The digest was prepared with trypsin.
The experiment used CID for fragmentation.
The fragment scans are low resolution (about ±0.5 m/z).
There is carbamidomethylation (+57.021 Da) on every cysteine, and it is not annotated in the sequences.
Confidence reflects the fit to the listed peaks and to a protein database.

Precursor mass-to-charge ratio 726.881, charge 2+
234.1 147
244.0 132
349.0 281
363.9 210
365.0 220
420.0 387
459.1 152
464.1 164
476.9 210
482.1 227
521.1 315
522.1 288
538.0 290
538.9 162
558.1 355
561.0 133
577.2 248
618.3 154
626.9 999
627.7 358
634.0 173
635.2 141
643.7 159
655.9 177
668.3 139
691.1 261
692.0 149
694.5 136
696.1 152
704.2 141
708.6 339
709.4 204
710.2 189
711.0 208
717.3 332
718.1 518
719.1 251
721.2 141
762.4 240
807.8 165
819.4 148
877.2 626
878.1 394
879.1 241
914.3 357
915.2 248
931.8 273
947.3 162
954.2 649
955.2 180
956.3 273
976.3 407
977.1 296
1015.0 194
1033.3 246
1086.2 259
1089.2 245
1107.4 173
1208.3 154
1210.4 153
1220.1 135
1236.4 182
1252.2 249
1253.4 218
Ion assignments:
* 234.1 = y(2) +SK
* 349.0 = y(3) +D
* 420.0 = y(4) +A
* 521.1 = y(5) +T
* 634.0 = y(6) +L
* 877.2 = y(8) +DQ
* 976.3 = y(9) +V
* 626.9 = y(11)++ +YL
* 363.9 = b(3) +TVY
* 691.1 = b(6) +LVD
* 1033.3 = b(9) +QLT
* 459.1 = b(4)-H2O
* 558.1 = b(5)-H2O
* 914.3 = b(8)-H2O
* 718.1 = prec-H2O++
* 692.0 = b(6) M+1
* 878.1 = y(8) M+1
* 915.2 = b(8)-H2O M+1
* 977.1 = y(9) M+1
Candidate: TVYLVDQLTADSK
How sure: 99%
Close rivals: none close
Elemental formula: C64H105N15O23 | Calculated monoisotopic mass: 1451.7508 Da | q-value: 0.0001 | Precursor neutral mass: 1451.747 Da